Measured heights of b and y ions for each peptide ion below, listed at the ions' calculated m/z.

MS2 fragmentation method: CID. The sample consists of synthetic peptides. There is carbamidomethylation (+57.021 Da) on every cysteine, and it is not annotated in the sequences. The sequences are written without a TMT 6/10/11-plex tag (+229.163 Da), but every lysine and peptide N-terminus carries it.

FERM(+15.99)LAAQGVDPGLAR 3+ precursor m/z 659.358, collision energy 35
mz = 513.314 | rel_int = 0.690 | label = y5; mz = 596.821 | rel_int = 0.010 | label = b8++; mz = 628.341 | rel_int = 0.010 | label = y6; mz = 674.866 | rel_int = 0.010 | label = b10++; mz = 732.379 | rel_int = 1.000 | label = b11++; mz = 784.431 | rel_int = 0.010 | label = y8; mz = 901.477 | rel_int = 0.010 | label = b15++

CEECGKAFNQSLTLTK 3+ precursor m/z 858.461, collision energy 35
mz = 376.276 | rel_int = 0.333 | label = y1; mz = 390.201 | rel_int = 0.118 | label = b1; mz = 477.323 | rel_int = 0.490 | label = y2; mz = 519.243 | rel_int = 0.196 | label = b2; mz = 590.407 | rel_int = 0.431 | label = y3; mz = 611.802 | rel_int = 0.569 | label = b6++; mz = 647.320 | rel_int = 0.627 | label = b7++; mz = 648.286 | rel_int = 0.392 | label = b3; mz = 691.455 | rel_int = 0.961 | label = y4; mz = 720.854 | rel_int = 0.608 | label = b8++;
mz = 777.876 | rel_int = 1.000 | label = b9++; mz = 804.539 | rel_int = 0.569 | label = y5; mz = 808.317 | rel_int = 0.157 | label = b4; mz = 841.905 | rel_int = 0.961 | label = b10++; mz = 865.338 | rel_int = 0.039 | label = b5; mz = 883.532 | rel_int = 0.235 | label = y12++; mz = 885.421 | rel_int = 0.549 | label = b11++; mz = 891.571 | rel_int = 0.569 | label = y6; mz = 941.963 | rel_int = 0.824 | label = b12++; mz = 963.548 | rel_int = 0.490 | label = y13++;
mz = 992.487 | rel_int = 0.726 | label = b13++; mz = 1019.630 | rel_int = 0.333 | label = y7; mz = 1028.069 | rel_int = 0.235 | label = y14++; mz = 1049.029 | rel_int = 0.392 | label = b14++; mz = 1092.590 | rel_int = 0.314 | label = y15++; mz = 1099.553 | rel_int = 0.294 | label = b15++; mz = 1133.673 | rel_int = 0.333 | label = y8; mz = 1222.596 | rel_int = 0.098 | label = b6; mz = 1280.741 | rel_int = 0.157 | label = y9; mz = 1293.633 | rel_int = 0.098 | label = b7;
mz = 1351.778 | rel_int = 0.157 | label = y10; mz = 1440.702 | rel_int = 0.039 | label = b8; mz = 1554.745 | rel_int = 0.039 | label = b9; mz = 1769.835 | rel_int = 0.020 | label = b11

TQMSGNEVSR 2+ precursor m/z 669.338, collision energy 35
mz = 262.151 | rel_int = 0.073 | label = y2; mz = 331.218 | rel_int = 0.292 | label = b1; mz = 361.219 | rel_int = 0.396 | label = y3; mz = 459.276 | rel_int = 0.417 | label = b2; mz = 490.262 | rel_int = 0.083 | label = y4; mz = 504.232 | rel_int = 0.021 | label = y9++; mz = 590.317 | rel_int = 0.646 | label = b3; mz = 604.305 | rel_int = 0.052 | label = y5; mz = 661.326 | rel_int = 0.365 | label = y6; mz = 677.349 | rel_int = 0.219 | label = b4;
mz = 734.370 | rel_int = 0.135 | label = b5; mz = 748.358 | rel_int = 0.396 | label = y7; mz = 848.413 | rel_int = 0.125 | label = b6; mz = 879.399 | rel_int = 0.375 | label = y8; mz = 977.456 | rel_int = 1.000 | label = b7; mz = 1007.457 | rel_int = 0.427 | label = y9; mz = 1076.524 | rel_int = 0.427 | label = b8; mz = 1163.556 | rel_int = 0.469 | label = b9

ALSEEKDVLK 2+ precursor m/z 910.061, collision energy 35
mz = 301.207 | rel_int = 0.080 | label = b1; mz = 376.276 | rel_int = 0.320 | label = y1; mz = 414.291 | rel_int = 0.120 | label = b2; mz = 489.360 | rel_int = 0.160 | label = y2; mz = 501.323 | rel_int = 0.070 | label = b3; mz = 530.860 | rel_int = 0.140 | label = y5++; mz = 558.837 | rel_int = 0.010 | label = b6++; mz = 588.428 | rel_int = 0.840 | label = y3; mz = 595.381 | rel_int = 0.130 | label = y6++; mz = 616.350 | rel_int = 0.380 | label = b7++;
mz = 630.366 | rel_int = 0.130 | label = b4; mz = 659.903 | rel_int = 0.040 | label = y7++; mz = 665.885 | rel_int = 0.150 | label = b8++; mz = 703.455 | rel_int = 0.250 | label = y4; mz = 722.427 | rel_int = 0.210 | label = b9++; mz = 759.409 | rel_int = 0.280 | label = b5; mz = 1060.713 | rel_int = 0.140 | label = y5; mz = 1116.667 | rel_int = 0.140 | label = b6; mz = 1189.756 | rel_int = 0.130 | label = y6; mz = 1231.693 | rel_int = 1.000 | label = b7;
mz = 1318.798 | rel_int = 0.070 | label = y7; mz = 1330.762 | rel_int = 0.190 | label = b8; mz = 1405.830 | rel_int = 0.160 | label = y8; mz = 1443.846 | rel_int = 0.300 | label = b9; mz = 1518.914 | rel_int = 0.110 | label = y9